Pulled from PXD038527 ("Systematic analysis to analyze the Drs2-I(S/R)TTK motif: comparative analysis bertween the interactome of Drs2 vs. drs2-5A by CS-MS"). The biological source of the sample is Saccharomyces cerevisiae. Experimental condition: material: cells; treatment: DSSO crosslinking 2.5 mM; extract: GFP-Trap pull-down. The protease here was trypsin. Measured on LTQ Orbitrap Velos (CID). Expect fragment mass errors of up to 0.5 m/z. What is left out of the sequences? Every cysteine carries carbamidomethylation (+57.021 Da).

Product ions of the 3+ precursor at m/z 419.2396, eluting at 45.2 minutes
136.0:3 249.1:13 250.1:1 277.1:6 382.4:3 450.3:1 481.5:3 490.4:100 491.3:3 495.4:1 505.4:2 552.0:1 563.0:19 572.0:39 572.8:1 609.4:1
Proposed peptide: IYSESLLFKR
Posterior probability: 0.99
Theoretical neutral mass: 1254.6972 Da
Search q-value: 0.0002
Organism: Saccharomyces cerevisiae
Residues whose order the peaks leave open: S3-E4, S5-R10
Fragment matches:
136.0 3 imm. Y
249.1 13 a2
250.1 1 ?
277.1 6 b2
382.4 3 y6^2
450.3 1 ?
481.5 3 y8-H2O^2
490.4 100 y8^2
491.3 3 ?
495.4 1 ?
505.4 2 ?
552.0 1 ?
563.0 19 y9-H2O^2 or y4
572.0 39 y9^2
572.8 1 ?
609.4 1 ?